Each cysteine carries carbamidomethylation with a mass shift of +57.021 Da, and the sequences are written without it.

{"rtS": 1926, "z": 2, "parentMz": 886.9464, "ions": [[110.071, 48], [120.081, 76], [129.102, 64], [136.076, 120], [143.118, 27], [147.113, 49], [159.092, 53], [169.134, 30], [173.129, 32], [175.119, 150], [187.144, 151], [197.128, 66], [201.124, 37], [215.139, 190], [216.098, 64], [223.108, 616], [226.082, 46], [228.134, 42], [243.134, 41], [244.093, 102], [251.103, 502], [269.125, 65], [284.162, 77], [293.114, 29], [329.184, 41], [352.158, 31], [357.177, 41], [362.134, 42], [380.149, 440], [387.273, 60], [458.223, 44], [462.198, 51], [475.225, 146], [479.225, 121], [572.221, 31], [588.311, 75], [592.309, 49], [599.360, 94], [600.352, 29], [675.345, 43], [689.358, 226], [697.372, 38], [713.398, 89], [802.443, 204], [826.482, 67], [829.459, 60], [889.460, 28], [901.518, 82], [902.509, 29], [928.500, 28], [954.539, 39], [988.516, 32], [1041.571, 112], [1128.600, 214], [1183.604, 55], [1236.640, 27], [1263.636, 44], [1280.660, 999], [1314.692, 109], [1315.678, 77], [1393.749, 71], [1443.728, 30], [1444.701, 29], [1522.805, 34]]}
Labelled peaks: 175.119 = y1 +R; 387.273 = y3 +LV; 599.360 = y5 +PD; 713.398 = y6 +N; 826.482 = y7 +I; 954.539 = y8 +Q; 1041.571 = y9 +S; 1128.600 = y10 +S; 1314.692 = y11 +W; 1443.728 = y12 +E; 215.139 = b2 +TL; 329.184 = b3 +N; 458.223 = b4 +E; 197.128 = b2-H2O; 187.144 = a2; 357.177 = LNE internal; 159.092 = Imm-W
Sequences that fit: {"TLNEWSSQINPDLVR picked at isotope +1": "90%"}
PTMs: none
Cleavages seen: 11 of 14
Neutral mass: 1771.878 Da (M+1 peak)

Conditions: Organism(s): Homo sapiens. The sample: strain: U2OS; material: cells; genotype: TMEM55B wild type-GFP expression (adenovirus); treatment: sodium arsenite; dose: 300 µM; time: 2 h; extract: GFP pull-down, gel band, chymotrypsin digest. Measured on Orbitrap Fusion Lumos (HCD).